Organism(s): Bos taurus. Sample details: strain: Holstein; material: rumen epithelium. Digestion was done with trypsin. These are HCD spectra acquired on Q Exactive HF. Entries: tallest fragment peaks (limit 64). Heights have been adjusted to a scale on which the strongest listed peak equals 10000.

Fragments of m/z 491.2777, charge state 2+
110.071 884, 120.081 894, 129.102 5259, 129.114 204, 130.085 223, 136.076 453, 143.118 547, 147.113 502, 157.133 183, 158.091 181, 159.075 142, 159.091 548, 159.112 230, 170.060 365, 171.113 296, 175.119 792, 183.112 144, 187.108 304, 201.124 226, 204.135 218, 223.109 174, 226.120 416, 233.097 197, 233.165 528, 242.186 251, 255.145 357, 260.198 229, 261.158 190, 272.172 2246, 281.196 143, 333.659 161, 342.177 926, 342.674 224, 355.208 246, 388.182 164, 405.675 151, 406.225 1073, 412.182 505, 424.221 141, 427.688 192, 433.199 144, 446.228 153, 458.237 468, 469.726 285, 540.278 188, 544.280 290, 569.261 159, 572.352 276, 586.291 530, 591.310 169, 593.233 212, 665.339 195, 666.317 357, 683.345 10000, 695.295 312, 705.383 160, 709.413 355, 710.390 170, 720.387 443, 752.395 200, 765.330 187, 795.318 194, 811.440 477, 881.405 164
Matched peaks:
imm(R) 129.114
a2 143.118
y1-NH3 158.091
b2 171.113
y1 175.119
PQ internal 226.120
LK internal 242.186
y2-NH3 255.145
y2 272.172
b3-H2O 281.196
y6-NH3++ 333.659
y6++ 342.177
y7++ 406.225
PQGE internal 412.182
y4 458.237
y5-NH3 569.261
y5 586.291
y6-H2O 665.339
y6-NH3 666.317
y6 683.345
b7 710.390
y7 811.440
Best match: GLKPQGEPR
Confidence in the match: 0.99
Mods: none | Formula: C42H72N14O13 | Calculated mass: 980.5403 Da | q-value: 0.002 | Observed mass: 980.541 Da | Peptide ends: one end was not made by the enzyme | Residues the ladder does not order: G1-L2, G6-E7